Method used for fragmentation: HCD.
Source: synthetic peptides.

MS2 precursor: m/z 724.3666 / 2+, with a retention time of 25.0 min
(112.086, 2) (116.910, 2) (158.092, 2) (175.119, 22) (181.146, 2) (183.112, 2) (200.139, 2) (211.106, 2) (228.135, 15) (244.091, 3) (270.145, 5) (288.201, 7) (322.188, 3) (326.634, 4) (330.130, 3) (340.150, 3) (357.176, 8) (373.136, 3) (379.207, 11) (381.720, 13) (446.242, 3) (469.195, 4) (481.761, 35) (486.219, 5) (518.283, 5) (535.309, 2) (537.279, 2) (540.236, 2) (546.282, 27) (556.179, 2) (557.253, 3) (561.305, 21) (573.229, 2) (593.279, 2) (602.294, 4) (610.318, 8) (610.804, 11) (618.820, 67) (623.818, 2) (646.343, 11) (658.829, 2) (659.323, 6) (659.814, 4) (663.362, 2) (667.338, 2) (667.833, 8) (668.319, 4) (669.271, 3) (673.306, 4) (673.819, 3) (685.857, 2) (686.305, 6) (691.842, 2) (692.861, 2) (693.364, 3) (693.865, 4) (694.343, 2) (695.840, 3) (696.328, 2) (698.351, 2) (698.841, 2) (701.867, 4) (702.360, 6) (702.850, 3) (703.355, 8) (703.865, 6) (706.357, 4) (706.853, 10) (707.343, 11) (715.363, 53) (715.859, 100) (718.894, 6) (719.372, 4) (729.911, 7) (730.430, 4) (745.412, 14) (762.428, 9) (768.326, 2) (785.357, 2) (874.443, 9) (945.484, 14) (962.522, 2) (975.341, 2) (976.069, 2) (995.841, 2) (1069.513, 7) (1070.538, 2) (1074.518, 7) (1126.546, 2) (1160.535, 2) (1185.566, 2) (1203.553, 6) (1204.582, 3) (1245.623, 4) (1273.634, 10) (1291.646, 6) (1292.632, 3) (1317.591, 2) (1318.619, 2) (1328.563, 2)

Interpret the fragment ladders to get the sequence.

The precursor ion (m/z 724.3666, charge 2+) has a neutral mass of 1446.719 Da.

For the y series, read from the C-terminus and start from water plus a proton (19.018):
y1 175.119: +156.101 = R
y2 322.188: +147.069 = F
y3 379.207: +57.019 = G
y4 535.309: +156.102 = R
y5 663.362: +128.053 = Q
y6 762.428: +99.066 = V
y8 962.522: +200.094 = a gap that could be A + E
Difference between MH+ and the last y ion: 485.20 = a stretch that the mass alone does not identify

Take a proton (1.007) as the start and read the b series from the N-terminus:
b2 228.135: +227.128 = a gap that could be A + R, or L/I + N, or Q + V
b3 357.176: +129.041 = E
b4 486.219: +129.043 = E
b5 557.253: +71.034 = A
b6 686.305: +129.052 = E
b7 785.357: +99.052 = V
b9 1069.513: +284.156 = a gap that could be Q + R
b10 1126.546: +57.033 = G
b11 1273.634: +147.088 = F
From the last b ion to the whole peptide (MH+ - H2O): 156.08 = R

These singly charged ions give only part of the sequence: {227.128}EEAEVQRGFR.

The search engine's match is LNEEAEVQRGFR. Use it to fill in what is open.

The gap of 227.128 is LN, calculated 227.127.
Whole peptide: calculated 1446.722 Da, measured 1446.719.

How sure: 99%
Explained peaks:
175.12  y(1) +R
322.19  y(2) +F
379.21  y(3) +G
535.31  y(4) +R
663.36  y(5) +Q
762.43  y(6) +V
381.72  y(6)(2+)
446.24  y(7)(2+) +E
962.52  y(8) +A
481.76  y(8)(2+)
546.28  y(9)(2+) +E
610.80  y(10)(2+) +E
667.83  y(11)(2+) +N
228.14  b(2) +LN
357.18  b(3) +E
486.22  b(4) +E
557.25  b(5) +A
686.31  b(6) +E
785.36  b(7) +V
1069.51  b(9) +QR
1126.55  b(10) +G
1273.63  b(11) +F
158.09  y(1)-NH3
518.28  y(4)-NH3
646.34  y(5)-NH3
745.41  y(6)-NH3
874.44  y(7)-NH3
945.48  y(8)-NH3
1074.52  y(9)-NH3
537.28  y(9)-H2O(2+)
1203.55  y(10)-NH3
602.29  y(10)-NH3(2+)
658.83  y(11)-H2O(2+)
659.32  y(11)-NH3(2+)
211.11  b(2)-NH3
340.15  b(3)-NH3
469.20  b(4)-NH3
540.24  b(5)-NH3
669.27  b(6)-NH3
200.14  a(2)
1245.62  a(11)
715.36  prec-H2O(2+)
715.86  prec-NH3(2+)
244.09  int(NE)
330.13  int(EEA)
373.14  int(NEE)
112.09  imm. R-NH3